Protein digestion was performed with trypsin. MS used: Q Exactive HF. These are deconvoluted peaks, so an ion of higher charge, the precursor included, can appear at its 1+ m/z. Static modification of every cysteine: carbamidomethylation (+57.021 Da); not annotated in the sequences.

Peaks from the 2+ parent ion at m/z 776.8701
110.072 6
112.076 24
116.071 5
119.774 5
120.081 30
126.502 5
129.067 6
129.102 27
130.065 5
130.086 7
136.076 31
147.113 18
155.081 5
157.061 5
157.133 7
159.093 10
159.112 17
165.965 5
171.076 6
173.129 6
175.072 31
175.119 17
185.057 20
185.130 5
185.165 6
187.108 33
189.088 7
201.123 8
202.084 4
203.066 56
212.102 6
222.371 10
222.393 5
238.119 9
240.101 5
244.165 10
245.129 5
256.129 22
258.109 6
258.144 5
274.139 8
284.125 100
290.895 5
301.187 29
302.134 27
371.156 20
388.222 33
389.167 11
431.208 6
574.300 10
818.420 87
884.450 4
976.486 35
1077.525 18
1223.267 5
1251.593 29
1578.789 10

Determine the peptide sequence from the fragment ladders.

The precursor is at m/z 776.8701, its charge is 2+, and its neutral mass is 1551.726 Da.

y series, C-terminal residue first, counted from water plus a proton (19.018):
y1 147.113: +128.095 = K
y2 244.165: +97.052 = P
y3 301.187: +57.022 = G
y4 388.222: +87.035 = S
y5 574.300: +186.078 = W
y7 818.420: +244.120 = a gap that may be F + P, or L/I + M (this step gives no order)
y9 976.486: +158.066 = a gap that may be A + S, or G + T (this step gives no order)
y10 1077.525: +101.039 = T
y12 1251.593: +174.068 = tentatively S + S
Whole peptide (MH+) minus the last y ion: 301.14 = residues not identified by this step

We read the b series from the N-terminus, starting from a proton (1.007):
b2 203.066: +202.059 = a gap that may be A + M, or D + S (this step gives no order)
b3 302.134: +99.068 = V
b4 389.167: +87.033 = S

b 389.167 plus y 1077.525 differs from the neutral mass plus two protons by 87.05 = S

Reading, N- to C-terminus: [202.059 Da]VSST[158.066 Da][244.120 Da]WSGPK (unresolved stretches are given as masses).

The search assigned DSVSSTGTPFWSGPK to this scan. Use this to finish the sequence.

Gap 202.059 -> DS (202.059)
Gap 158.066 -> GT (158.069)
Gap 244.120 -> PF (244.121)
The peptide's calculated mass is 1551.721 Da.

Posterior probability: 99%
Labelled peaks: {"F immonium": 120.081, "y(1)-H2O": 129.102, "y(1)-NH3": 130.086, "y(1)": 147.113, "int(GP)": 155.081, "W immonium": 159.093, "int(SV-CO)": 159.112, "int(ST-H2O)": 171.076, "a(2)": 175.072, "b(2)-H2O": 185.057, "int(SV)": 187.108, "int(ST)": 189.088, "b(2)": 203.066, "int(GTP-H2O)": 238.119, "y(2)": 244.165, "int(PF)": 245.129, "int(GTP)": 256.129, "a(3)": 274.139, "b(3)-H2O": 284.125, "y(3)": 301.187, "b(3)": 302.134, "b(4)-H2O": 371.156, "y(4)": 388.222, "b(4)": 389.167, "int(PFW)": 431.208, "y(5)": 574.300, "y(7)": 818.420, "y(9)": 976.486, "y(10)": 1077.525, "y(12)": 1251.593}